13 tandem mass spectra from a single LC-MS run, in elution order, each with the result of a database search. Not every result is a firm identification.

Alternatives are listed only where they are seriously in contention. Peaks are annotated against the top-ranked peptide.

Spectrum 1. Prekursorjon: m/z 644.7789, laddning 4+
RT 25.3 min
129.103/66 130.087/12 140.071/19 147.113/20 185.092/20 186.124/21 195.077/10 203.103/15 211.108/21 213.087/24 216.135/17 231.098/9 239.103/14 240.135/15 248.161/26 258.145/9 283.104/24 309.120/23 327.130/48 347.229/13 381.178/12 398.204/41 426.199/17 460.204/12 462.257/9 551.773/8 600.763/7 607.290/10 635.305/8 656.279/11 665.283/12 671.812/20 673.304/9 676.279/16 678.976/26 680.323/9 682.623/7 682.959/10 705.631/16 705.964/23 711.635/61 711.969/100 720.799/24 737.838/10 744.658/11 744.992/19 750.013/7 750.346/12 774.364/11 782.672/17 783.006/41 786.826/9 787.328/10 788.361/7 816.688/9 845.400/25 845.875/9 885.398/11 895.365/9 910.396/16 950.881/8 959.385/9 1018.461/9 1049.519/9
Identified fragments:
| m/z | ion |
|---|---|
| 147.113 | y1 +K |
| 248.161 | y2 +T |
| 347.229 | y3 +V |
| 462.257 | y4 +D |
| 600.763 | y10^2 |
| 665.283 | y11^2 +E |
| 786.826 | y13^2 +DQ |
| 959.385 | y16^2 +EDT |
| 682.623 | y17^3 +K |
| 711.635 | y18^3 +S |
| 744.658 | y19^3 +V |
| 782.672 | y20^3 +N |
| 231.098 | b2 +ET |
| 129.103 | y1-H2O |
| 130.087 | y1-NH3 |
| 774.364 | y7-H3PO4 |
| 845.400 | y8-H3PO4 |
| 551.773 | y10-H3PO4^2 |
| 656.279 | y11-H2O^2 |
| 680.323 | y12-H3PO4^2 |
| 720.799 | y12-NH3^2 |
| 737.838 | y13-H3PO4^2 |
| 788.361 | y14-H3PO4^2 |
| 845.875 | y15-H3PO4^2 |
| 910.396 | y16-H3PO4^2 |
| 950.881 | y16-NH3^2 |
| 213.087 | b2-H2O |
| 327.130 | b3-H2O |
| 426.199 | b4-H2O |
| 885.398 | b8-H2O |
| 203.103 | a2 |
| 216.135 | int SK |
| 240.135 | int KE-H2O |
| 258.145 | int KE |
| 460.204 | int SKED |
| 682.959 | y17^3 isotope |
| 711.969 | y18^3 isotope |
| 744.992 | y19^3 isotope |
| 783.006 | y20^3 isotope |
| 787.328 | y13^2 isotope |
Putative peptide: ETNVSKEDTDQEEKAS[Phospho]NEDVTK - secure

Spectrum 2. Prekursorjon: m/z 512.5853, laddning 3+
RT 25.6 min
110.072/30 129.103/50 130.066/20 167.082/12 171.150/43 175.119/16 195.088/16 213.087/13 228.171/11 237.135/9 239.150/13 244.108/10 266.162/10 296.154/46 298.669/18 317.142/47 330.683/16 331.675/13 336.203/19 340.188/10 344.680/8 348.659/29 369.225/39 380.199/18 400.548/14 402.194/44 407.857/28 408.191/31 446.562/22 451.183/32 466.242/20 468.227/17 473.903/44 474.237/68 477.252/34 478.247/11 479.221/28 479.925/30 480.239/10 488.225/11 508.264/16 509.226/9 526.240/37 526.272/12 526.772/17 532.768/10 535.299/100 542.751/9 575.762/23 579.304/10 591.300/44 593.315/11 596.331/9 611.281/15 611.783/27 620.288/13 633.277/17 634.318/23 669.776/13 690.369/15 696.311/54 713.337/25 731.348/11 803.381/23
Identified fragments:
| m/z | ion |
|---|---|
| 175.119 | y1 +R |
| 593.315 | y5 |
| 690.369 | y6 +P |
| 526.240 | y9^2 +PPS[Phospho] |
| 228.171 | b2 +VK |
| 380.199 | y7-H3PO4^2 |
| 477.252 | y9-H3PO4^2 |
| 479.925 | precursor-H3PO4^3 |
| 110.072 | immonium H |
Putative peptide: VKQEPPS[Phospho]PPHSPR - secure

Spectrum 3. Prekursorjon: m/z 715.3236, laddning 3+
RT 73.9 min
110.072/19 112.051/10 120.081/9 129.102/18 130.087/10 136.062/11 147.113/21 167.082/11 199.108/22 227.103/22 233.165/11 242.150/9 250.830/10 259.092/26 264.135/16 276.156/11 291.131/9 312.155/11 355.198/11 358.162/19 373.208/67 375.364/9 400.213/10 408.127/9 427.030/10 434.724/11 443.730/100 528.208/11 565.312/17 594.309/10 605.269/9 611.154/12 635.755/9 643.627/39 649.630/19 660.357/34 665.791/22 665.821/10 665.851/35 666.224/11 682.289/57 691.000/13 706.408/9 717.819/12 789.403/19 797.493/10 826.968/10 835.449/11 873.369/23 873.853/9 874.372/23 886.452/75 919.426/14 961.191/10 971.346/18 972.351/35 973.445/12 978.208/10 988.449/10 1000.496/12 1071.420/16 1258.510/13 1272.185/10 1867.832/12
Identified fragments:
| m/z | ion |
|---|---|
| 147.113 | y1 +K |
| 276.156 | y2 +E |
| 373.208 | y3 +P |
| 660.357 | y6 +STV |
| 789.403 | y7 +E |
| 886.452 | y8 +P |
| 443.730 | y8^2 |
| 1000.496 | y9 +N |
| 1258.510 | b12 |
| 129.102 | y1-H2O |
| 130.087 | y1-NH3 |
| 355.198 | y3-H2O |
| 434.724 | y8-H2O^2 |
| 110.072 | immonium H |
Putative peptide: ATS[Phospho]PPHLDGTSNPESTVPEK - favoured; else AT[Phospho]SPPHLDGTSNPESTVPEK - outside chance; else ATSPPHLDGT[Phospho]SNPESTVPEK - outside chance
The fragments leave the site open.

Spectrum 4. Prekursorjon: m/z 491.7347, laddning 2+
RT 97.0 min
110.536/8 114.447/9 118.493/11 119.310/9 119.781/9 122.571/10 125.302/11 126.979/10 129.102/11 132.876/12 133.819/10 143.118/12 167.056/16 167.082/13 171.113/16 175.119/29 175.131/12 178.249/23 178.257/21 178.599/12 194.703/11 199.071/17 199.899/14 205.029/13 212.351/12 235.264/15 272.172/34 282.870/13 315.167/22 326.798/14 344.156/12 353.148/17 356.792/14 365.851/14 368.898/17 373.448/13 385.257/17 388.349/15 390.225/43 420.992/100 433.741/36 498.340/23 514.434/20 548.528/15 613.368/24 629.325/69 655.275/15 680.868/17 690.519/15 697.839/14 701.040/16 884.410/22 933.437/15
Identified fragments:
| m/z | ion |
|---|---|
| 175.119 | y1 +R |
| 272.172 | y2 +P |
| 385.257 | y3 +L |
| 498.340 | y4 +L |
| 613.368 | y5 +D |
Putative peptide: ST[Phospho]TDLLPR - uncertain; else S[Phospho]TTDLLPR - outside chance; else STT[Phospho]DLLPR - outside chance
The fragments leave the site open.

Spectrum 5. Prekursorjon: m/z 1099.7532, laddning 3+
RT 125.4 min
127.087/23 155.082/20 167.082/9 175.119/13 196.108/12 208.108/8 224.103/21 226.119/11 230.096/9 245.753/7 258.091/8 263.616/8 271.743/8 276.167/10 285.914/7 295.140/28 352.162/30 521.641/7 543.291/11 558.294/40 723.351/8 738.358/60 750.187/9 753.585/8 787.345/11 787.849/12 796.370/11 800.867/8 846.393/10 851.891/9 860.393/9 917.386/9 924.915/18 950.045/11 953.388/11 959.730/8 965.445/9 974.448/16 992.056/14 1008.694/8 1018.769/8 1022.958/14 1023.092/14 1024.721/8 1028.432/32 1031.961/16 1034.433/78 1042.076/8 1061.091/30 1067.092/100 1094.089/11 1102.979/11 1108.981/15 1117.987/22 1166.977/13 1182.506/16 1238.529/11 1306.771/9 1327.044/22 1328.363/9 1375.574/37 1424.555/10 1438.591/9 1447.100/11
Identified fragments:
| m/z | ion |
|---|---|
| 175.119 | y1 +R |
| 276.167 | y2 +T |
| 787.345 | y14^2 |
| 1166.977 | y21^2 |
| 1424.555 | y25^2 |
| 1024.721 | y27^3 +GS[Phospho] |
| 155.082 | b2 +GP |
| 226.119 | b3 +A |
| 846.393 | y8-H3PO4 |
| 558.294 | y10-H3PO4^2 |
| 738.358 | y14-H3PO4^2 |
| 860.393 | y16-H3PO4^2 |
| 924.915 | y17-H3PO4^2 |
| 974.448 | y18-H3PO4^2 |
| 1031.961 | y19-H3PO4^2 |
| 1117.987 | y21-H3PO4^2 |
| 1182.506 | y22-H3PO4^2 |
| 1327.044 | y24-H3PO4^2 |
| 1375.574 | y25-H3PO4^2 |
| 208.108 | b3-H2O |
| 352.162 | b5-H3PO4 |
| 127.087 | a2 |
| 1067.092 | precursor-H3PO4^3 |
| 230.096 | int PC[Carbamidomethyl]-CO |
| 258.091 | int PC[Carbamidomethyl] |
| 787.849 | y14^2 isotope |
Putative peptide: GPAGS[Phospho]PC[Carbamidomethyl]EEGDDVEEDGTSDLRDEAS[Phospho]SVTR - favoured; else GPAGS[Phospho]PC[Carbamidomethyl]EEGDDVEEDGTSDLRDEASS[Phospho]VTR - outside chance
The fragments leave the site open.

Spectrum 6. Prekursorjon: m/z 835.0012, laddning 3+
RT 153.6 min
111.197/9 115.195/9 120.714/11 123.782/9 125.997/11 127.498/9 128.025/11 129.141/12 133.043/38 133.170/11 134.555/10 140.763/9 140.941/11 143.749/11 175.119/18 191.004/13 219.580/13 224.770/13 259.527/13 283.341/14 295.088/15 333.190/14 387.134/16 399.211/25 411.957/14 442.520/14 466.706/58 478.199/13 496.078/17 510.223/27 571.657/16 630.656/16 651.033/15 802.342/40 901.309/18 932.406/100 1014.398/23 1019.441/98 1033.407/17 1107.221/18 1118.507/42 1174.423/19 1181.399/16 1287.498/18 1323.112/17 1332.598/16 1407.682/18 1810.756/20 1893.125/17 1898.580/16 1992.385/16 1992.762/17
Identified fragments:
| m/z | ion |
|---|---|
| 175.119 | y1 +R |
| 399.211 | y3 +SH |
| 932.406 | y7 |
| 466.706 | y7^2 |
| 1019.441 | y8 +S |
| 510.223 | y8^2 |
| 1118.507 | y9 +V |
| 901.309 | b8-H3PO4 |
| 1014.398 | b9-H3PO4 |
| 1174.423 | b10-H3PO4 |
| 802.342 | precursor-H3PO4^3 |
| 387.134 | int PC[Carbamidomethyl]E |
| 133.043 | immonium C(cam) |
Putative peptide: S[Phospho]TS[Phospho]PHDVDLC[Carbamidomethyl]LVSPC[Carbamidomethyl]EFSHR - uncertain; else ST[Phospho]S[Phospho]PHDVDLC[Carbamidomethyl]LVSPC[Carbamidomethyl]EFSHR - outside chance; else S[Phospho]T[Phospho]SPHDVDLC[Carbamidomethyl]LVSPC[Carbamidomethyl]EFSHR - outside chance
The fragments leave the site open.

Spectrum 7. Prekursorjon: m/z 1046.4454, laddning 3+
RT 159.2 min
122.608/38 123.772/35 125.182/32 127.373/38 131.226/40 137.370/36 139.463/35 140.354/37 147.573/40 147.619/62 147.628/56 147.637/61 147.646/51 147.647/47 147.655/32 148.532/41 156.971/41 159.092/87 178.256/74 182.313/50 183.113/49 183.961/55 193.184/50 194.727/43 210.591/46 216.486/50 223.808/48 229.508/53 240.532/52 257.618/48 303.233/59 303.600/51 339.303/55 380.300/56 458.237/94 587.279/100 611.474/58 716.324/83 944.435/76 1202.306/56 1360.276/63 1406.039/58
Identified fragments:
| m/z | ion |
|---|---|
| 458.237 | y4 |
| 587.279 | y5 +E |
| 716.324 | y6 +E |
| 944.435 | y8 +EV |
| 159.092 | immonium W |
Putative peptide: WNPETVES[Phospho]PGGVEDSQQC[Carbamidomethyl]LEVEEGPER - outside chance; else WNPETVESPGGVEDS[Phospho]QQC[Carbamidomethyl]LEVEEGPER - outside chance; else WNPET[Phospho]VESPGGVEDSQQC[Carbamidomethyl]LEVEEGPER - outside chance
The fragments leave the site open.

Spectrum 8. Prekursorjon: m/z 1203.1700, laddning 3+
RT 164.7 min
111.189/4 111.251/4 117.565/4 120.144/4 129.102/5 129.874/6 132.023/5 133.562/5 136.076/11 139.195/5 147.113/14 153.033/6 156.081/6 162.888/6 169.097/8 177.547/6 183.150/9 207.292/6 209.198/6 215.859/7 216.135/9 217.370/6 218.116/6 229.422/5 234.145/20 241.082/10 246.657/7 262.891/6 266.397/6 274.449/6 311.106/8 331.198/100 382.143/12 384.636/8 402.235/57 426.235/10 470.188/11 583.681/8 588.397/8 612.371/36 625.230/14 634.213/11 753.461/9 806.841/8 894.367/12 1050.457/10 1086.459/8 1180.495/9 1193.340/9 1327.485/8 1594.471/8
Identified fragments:
| m/z | ion |
|---|---|
| 147.113 | y1 +K |
| 234.145 | y2 +S |
| 331.198 | y3 +P |
| 402.235 | y4 +A |
| 612.371 | y6 +PI |
| 1180.495 | y11 |
| 311.106 | b2 +YM[Oxidation] |
| 382.143 | b3 +A |
| 625.230 | b5 +EN |
| 894.367 | b8 +PTA |
| 1050.457 | b10 +GV |
| 129.102 | y1-H2O |
| 216.135 | y2-H2O |
| 169.097 | int AP |
| 426.235 | int PTAGV |
| 136.076 | immonium Y |
Putative peptide: YM[Oxidation]AENPTAGVVQEEEEDNLEYDS[Phospho]DGNPIAPSK - probable

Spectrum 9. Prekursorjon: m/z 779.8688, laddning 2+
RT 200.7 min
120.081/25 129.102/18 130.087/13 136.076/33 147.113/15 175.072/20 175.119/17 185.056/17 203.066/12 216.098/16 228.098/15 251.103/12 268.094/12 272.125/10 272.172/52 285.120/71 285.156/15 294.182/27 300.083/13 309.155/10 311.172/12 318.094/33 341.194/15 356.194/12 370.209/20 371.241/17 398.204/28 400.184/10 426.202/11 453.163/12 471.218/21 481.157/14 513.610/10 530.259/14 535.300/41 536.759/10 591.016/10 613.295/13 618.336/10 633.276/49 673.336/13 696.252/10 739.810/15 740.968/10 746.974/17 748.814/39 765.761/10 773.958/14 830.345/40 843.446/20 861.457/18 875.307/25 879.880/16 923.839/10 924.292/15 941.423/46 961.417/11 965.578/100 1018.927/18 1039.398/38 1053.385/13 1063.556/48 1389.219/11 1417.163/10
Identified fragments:
| m/z | ion |
|---|---|
| 175.119 | y1 +R |
| 371.241 | y3 +PV |
| 1063.556 | y9 |
| 216.098 | b2 +SQ |
| 965.578 | y9-H3PO4 |
| 285.120 | b3-H3PO4 |
| 398.204 | b4-H3PO4 |
Putative peptide: SQS[Phospho]LPTTLLS[Phospho]PVR - uncertain; else S[Phospho]QSLPTTLLS[Phospho]PVR - outside chance
The fragments leave the site open.

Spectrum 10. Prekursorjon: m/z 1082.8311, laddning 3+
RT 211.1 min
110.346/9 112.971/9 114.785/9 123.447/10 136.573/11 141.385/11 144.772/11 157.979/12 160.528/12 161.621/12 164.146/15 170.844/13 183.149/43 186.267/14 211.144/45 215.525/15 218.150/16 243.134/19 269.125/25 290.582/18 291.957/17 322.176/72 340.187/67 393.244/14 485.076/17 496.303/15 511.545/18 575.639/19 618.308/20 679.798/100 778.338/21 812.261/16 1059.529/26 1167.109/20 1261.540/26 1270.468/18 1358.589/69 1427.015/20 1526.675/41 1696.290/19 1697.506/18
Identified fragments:
| m/z | ion |
|---|---|
| 218.150 | y2 +AK |
| 618.308 | y6 |
| 778.338 | y7 +C[Carbamidomethyl] |
| 1261.540 | y11 |
| 1358.589 | y12 +P |
| 679.798 | y12^2 |
| 1526.675 | y14 +PA |
| 322.176 | b3 +[Gln->pyro-Glu]-QLP |
| 269.125 | int PGN |
| 340.187 | int PLE |
Putative peptide: [Gln->pyro-Glu]-QLPLEPGNPTGQIS[Phospho]PQPAPPQEEC[Carbamidomethyl]PSSEAK - uncertain; else [Gln->pyro-Glu]-QLPLEPGNPT[Phospho]GQISPQPAPPQEEC[Carbamidomethyl]PSSEAK - outside chance
The fragments leave the site open.

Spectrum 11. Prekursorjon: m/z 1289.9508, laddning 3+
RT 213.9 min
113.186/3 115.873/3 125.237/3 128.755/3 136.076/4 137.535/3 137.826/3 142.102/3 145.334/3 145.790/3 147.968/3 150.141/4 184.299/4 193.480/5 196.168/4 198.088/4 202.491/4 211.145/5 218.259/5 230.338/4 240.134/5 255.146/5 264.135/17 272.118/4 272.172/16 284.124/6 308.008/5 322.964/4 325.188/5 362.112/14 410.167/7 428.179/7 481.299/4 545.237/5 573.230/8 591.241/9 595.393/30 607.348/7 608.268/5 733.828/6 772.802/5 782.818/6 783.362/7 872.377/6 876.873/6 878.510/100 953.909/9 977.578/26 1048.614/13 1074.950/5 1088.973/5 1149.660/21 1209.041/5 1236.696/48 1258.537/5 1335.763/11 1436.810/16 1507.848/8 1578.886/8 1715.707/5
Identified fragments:
| m/z | ion |
|---|---|
| 272.172 | y2 +PR |
| 595.393 | y5 +PLL |
| 878.510 | y8 +PGE |
| 977.578 | y9 +V |
| 1048.614 | y10 +A |
| 1149.660 | y11 +T |
| 1236.696 | y12 +S |
| 1335.763 | y13 +V |
| 1436.810 | y14 +T |
| 1507.848 | y15 +A |
| 1578.886 | y16 +A |
| 255.146 | y2-NH3 |
| 428.179 | b5-H2O |
| 591.241 | b6-H2O |
| 872.377 | b9-H3PO4 |
| 876.873 | b17-H3PO4^2 |
| 211.145 | int PL |
| 240.134 | int PAA |
| 284.124 | int PGE |
| 325.188 | int AVPG |
| 362.112 | int PPS[Phospho] |
| 607.348 | int PGEPLL |
| 136.076 | immonium Y |
Putative peptide: ETGGTYPPS[Phospho]PPPHSS[Phospho]PTPAATVAATVSTAVPGEPLLPR - outside chance; else ETGGTYPPS[Phospho]PPPHSSPT[Phospho]PAATVAATVSTAVPGEPLLPR - outside chance; else ETGGTYPPSPPPHSS[Phospho]PT[Phospho]PAATVAATVSTAVPGEPLLPR - outside chance; else ETGGTYPPS[Phospho]PPPHS[Phospho]SPTPAATVAATVSTAVPGEPLLPR - outside chance
The fragments leave the site open.

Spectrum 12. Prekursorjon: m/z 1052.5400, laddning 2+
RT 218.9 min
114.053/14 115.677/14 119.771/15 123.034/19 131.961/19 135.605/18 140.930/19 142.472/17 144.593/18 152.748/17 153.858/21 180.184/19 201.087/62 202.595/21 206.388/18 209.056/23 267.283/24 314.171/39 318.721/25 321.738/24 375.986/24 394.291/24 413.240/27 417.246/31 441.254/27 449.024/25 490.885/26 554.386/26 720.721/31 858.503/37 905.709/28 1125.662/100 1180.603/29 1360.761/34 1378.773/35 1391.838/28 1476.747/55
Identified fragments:
| m/z | ion |
|---|---|
| 417.246 | y3 +LER |
| 858.503 | y7 |
| 1125.662 | y10 +PGL |
| 1476.747 | y13 +PSS[Phospho] |
| 201.087 | b2 +EA |
| 314.171 | b3 +L |
| 413.240 | b4 +V |
| 1378.773 | y13-H3PO4 |
Putative peptide: EALVSQPSS[Phospho]PGLLQSLLER - favoured; else EALVSQPS[Phospho]SPGLLQSLLER - outside chance
The fragments leave the site open.

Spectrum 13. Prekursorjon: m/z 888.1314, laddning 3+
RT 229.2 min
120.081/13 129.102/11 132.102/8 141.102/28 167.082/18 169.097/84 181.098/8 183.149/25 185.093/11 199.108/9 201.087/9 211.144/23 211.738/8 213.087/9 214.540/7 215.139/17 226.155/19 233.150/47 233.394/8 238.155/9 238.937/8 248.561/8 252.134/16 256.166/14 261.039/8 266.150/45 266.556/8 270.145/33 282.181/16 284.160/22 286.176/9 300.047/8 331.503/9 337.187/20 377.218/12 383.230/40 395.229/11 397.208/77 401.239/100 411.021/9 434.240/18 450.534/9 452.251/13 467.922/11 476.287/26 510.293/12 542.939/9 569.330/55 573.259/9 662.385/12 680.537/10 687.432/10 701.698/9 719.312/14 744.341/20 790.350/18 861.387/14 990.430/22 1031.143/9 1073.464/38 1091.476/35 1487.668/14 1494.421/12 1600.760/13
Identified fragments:
| m/z | ion |
|---|---|
| 132.102 | y1 +L |
| 233.150 | y2 +T |
| 401.239 | y4 +PA |
| 569.330 | y6 +PA |
| 226.155 | b2 +KP |
| 719.312 | b6 |
| 790.350 | b7 +A |
| 861.387 | b8 +A |
| 990.430 | b9 +E |
| 1091.476 | b10 +T |
| 1487.668 | b14 |
| 744.341 | b14^2 |
| 1600.760 | b15 +L |
| 215.139 | y2-H2O |
| 286.176 | y3-H2O |
| 383.230 | y4-H2O |
| 1073.464 | b10-H2O |
| 252.134 | int TPA-H2O |
| 266.150 | int PAP |
| 270.145 | int TPA |
| 282.181 | int PAL |
| 284.160 | int PSV |
| 337.187 | int PAPA |
| 395.229 | int PLPS |
| 397.208 | int PALD |
| 452.251 | int PSVPA |
| 510.293 | int PALDL |
Putative peptide: KPS[Phospho]PTQAAETPALDLPLPSVPAPATL - favoured; else KPSPT[Phospho]QAAETPALDLPLPSVPAPATL - outside chance
The fragments leave the site open.

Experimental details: Sample from Mus musculus. Sample conditions: material: cerebellar neural progenitor cells (primary culture); extract: phosphopeptides. Enzymatic digestion was performed using trypsin. Instrument used: LTQ Orbitrap Elite.